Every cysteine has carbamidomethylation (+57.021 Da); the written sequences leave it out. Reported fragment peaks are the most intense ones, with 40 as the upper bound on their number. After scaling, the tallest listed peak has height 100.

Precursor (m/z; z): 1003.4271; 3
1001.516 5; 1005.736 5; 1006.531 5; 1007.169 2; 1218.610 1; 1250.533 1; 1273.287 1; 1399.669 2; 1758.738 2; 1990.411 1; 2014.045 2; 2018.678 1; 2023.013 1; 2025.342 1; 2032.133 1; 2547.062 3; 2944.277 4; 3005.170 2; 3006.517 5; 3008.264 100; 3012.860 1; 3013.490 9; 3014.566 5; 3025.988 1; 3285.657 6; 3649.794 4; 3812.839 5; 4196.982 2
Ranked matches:
1) SM[Oxidation]GAVGEGFHNYHHAFPYDYSASEYR - weak, 50%
Ion assignments: precursor (3008.264), y_21 (2547.062), b_16 (1758.738), y_10 (1250.533)

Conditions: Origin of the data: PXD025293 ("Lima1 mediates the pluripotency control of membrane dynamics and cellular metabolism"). The sample is from Mus musculus. Experimental condition: treatment: proximity-dependent biotinylation of Lima1 interactors; extract: anti-biotin antibody enrichment of biotinylated peptides. Peptides were produced with trypsin as the protease. Instrument = timsTOF Pro. The peak lists were processed by MaxQuant, which moves fragments of known charge to their 1+ m/z.